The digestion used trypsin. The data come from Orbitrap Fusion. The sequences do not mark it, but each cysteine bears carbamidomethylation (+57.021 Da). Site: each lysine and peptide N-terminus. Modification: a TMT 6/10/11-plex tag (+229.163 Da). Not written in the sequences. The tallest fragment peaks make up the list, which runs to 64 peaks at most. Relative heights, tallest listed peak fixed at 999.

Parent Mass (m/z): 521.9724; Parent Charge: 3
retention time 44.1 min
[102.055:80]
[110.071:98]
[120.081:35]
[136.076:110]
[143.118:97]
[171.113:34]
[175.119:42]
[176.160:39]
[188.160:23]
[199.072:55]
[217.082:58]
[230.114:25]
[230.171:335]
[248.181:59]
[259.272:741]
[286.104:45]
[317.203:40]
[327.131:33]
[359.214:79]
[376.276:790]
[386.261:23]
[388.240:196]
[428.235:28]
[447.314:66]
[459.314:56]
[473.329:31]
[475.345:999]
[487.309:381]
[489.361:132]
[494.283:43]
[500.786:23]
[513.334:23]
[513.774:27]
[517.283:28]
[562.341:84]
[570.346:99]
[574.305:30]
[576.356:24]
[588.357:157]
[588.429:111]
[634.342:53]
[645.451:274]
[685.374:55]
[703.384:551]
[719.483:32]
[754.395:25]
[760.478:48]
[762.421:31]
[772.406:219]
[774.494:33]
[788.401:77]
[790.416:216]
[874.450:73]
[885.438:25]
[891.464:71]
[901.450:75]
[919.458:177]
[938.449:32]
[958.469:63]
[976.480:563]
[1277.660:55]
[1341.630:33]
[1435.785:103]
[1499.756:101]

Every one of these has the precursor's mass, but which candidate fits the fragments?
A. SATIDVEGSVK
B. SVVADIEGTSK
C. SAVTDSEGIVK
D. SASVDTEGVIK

Select C (SAVTDSEGIVK). Matched fragment ions of the b and y series: 4 for A, 2 for B, 13 for C and 10 for D.

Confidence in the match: 99%
Peak assignments:
imm(E) 102.055
internal-AV-CO 143.118
internal-AV 171.113
internal-TD-H2O 199.072
internal-TD 217.082
tag ion 230.171
b1 317.203
y1 376.276
b2 388.240
a3 459.314
y2 475.345
b3 487.309
b4-H2O 570.346
b4 588.357
y3 588.429
y4 645.451
b5-H2O 685.374
b5 703.384
a6 762.421
b6-H2O 772.406
y5 774.494
b6 790.416
a7 891.464
b7-H2O 901.450
b7 919.458
b8-H2O 958.469
b8 976.480